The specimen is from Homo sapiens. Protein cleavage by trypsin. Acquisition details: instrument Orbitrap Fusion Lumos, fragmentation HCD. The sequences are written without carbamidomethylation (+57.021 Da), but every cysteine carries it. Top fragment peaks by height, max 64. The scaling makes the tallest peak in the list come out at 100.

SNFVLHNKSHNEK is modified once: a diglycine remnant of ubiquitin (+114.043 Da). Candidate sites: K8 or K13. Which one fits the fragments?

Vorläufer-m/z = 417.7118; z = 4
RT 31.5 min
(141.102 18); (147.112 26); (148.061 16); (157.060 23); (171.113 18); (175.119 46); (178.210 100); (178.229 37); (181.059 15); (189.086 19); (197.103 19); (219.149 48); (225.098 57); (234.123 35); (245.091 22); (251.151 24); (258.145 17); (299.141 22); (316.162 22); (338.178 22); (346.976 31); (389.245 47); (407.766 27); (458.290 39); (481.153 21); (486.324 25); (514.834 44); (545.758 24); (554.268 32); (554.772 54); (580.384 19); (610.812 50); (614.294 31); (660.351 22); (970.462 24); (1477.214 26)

It is K8, and not K13, that fits y1 at 147.112 and y5 at 614.294. K8 is the site: SNFVLHNK(gg)SHNEK.

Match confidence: high
Annotation:
147.112 y1
258.145 y2-H2O
545.758 y8-NH3^2+
554.268 y8^2+
610.812 y9^2+
614.294 y5
660.351 y10^2+
970.462 y7